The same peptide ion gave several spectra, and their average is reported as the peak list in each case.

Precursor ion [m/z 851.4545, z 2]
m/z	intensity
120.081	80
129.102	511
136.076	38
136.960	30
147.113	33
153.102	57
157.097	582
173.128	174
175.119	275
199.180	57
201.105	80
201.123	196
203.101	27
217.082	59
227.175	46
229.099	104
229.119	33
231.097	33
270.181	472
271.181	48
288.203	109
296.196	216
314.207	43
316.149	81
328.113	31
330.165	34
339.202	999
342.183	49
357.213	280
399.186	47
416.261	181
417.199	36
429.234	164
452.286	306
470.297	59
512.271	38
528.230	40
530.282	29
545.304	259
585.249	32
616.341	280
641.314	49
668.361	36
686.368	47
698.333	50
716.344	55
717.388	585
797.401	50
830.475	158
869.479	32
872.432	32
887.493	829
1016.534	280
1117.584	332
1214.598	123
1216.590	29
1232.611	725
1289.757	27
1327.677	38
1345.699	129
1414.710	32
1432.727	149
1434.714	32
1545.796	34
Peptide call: [Carbamyl]-ILSIDTEGLTAEQIR
Est. probability: 99%
Other contenders: -
PTMs: carbamylation on the N-terminus
Share of listed intensity explained: 89%
Bond coverage: 14 of 14
Source protein: Putative selenoprotein YdfZ (ydfZ, P64463)
Order not fixed by the main ion series: none
Ion assignments:
* 129.102 = a1
* 157.097 = b1
* 173.128 = internal LS-CO
* 175.119 = y1
* 201.123 = internal LS
* 203.101 = internal TE-CO
* 217.082 = internal DT
* 229.119 = internal ID
* 231.097 = internal TE
* 270.181 = b2
* 271.181 = b2 isotope
* 288.203 = y2
* 296.196 = internal LSI-H2O
* 314.207 = internal LSI
* 316.149 = internal SID
* 330.165 = internal IDT
* 339.202 = b3-H2O
* 357.213 = b3
* 416.261 = y3
* 417.199 = internal SIDT
* 429.234 = internal LSID
* 452.286 = b4-H2O
* 470.297 = b4
* 545.304 = y4
* 616.341 = y5
* 668.361 = b6-H2O
* 686.368 = b6
* 717.388 = y6
* 797.401 = b7-H2O
* 830.475 = y7
* 869.479 = y8-H2O
* 872.432 = b8
* 887.493 = y8
* 1016.534 = y9
* 1117.584 = y10
* 1214.598 = y11-H2O
* 1232.611 = y11
* 1327.677 = y12-H2O
* 1345.699 = y12
* 1414.710 = b13
* 1432.727 = y13

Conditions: Biological source: Escherichia coli. Ion dissociation was performed by HCD.